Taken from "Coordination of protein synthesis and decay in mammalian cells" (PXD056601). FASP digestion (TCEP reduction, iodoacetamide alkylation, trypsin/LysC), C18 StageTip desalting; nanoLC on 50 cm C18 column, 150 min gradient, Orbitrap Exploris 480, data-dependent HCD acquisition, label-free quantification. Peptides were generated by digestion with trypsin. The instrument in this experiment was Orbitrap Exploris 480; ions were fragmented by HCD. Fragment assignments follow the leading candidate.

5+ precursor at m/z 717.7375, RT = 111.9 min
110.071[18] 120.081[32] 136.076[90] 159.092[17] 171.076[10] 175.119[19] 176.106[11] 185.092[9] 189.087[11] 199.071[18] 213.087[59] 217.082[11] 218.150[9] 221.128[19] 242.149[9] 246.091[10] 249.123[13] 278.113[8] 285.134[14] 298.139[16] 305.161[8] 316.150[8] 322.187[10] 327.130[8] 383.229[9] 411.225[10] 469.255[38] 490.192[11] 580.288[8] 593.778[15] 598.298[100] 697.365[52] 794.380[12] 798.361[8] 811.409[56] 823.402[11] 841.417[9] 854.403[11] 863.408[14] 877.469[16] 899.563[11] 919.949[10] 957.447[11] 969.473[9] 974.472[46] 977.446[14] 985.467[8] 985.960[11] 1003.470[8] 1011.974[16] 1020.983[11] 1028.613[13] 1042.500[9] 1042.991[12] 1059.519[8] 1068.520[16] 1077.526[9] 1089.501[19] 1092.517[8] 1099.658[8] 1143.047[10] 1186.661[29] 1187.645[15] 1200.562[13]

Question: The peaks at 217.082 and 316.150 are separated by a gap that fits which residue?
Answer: The two peaks differ by 99.068; this matches valine (V), residue mass 99.068.

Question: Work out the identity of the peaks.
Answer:
* 175.119 = y_1
* 322.187 = y_2
* 469.255 = y_3
* 598.298 = y_4
* 697.365 = y_5
* 811.409 = y_6
* 974.472 = y_7
* 1089.501 = y_8
* 593.778 = y_9++
* 217.082 = b_2
* 316.150 = b_3
* 841.417 = b_7
* 919.949 = b_16++
* 1020.983 = b_18++
* 1077.526 = b_19++
* 1143.047 = b_20++
* 305.161 = y_2-NH3
* 580.288 = y_4-H2O
* 794.380 = y_6-NH3
* 957.447 = y_7-NH3
* 199.071 = b_2-H2O
* 298.139 = b_3-H2O
* 411.225 = b_4-H2O
* 823.402 = b_7-H2O
* 1011.974 = b_18-H2O++
* 1068.520 = b_19-H2O++
* 189.087 = a_2
* 185.092 = internal PD-CO
* 213.087 = internal PD
* 242.149 = internal LQ
* 246.091 = internal MN
* 278.113 = internal YN
* 285.134 = internal FH
* 327.130 = internal NPD
* 490.192 = internal NPDY
* 110.071 = immonium H
* 120.081 = immonium F
* 136.076 = immonium Y

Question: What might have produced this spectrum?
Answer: ESVLQFHPQANIEAHHDSIMNPDYNVEFFR (firm, 99%)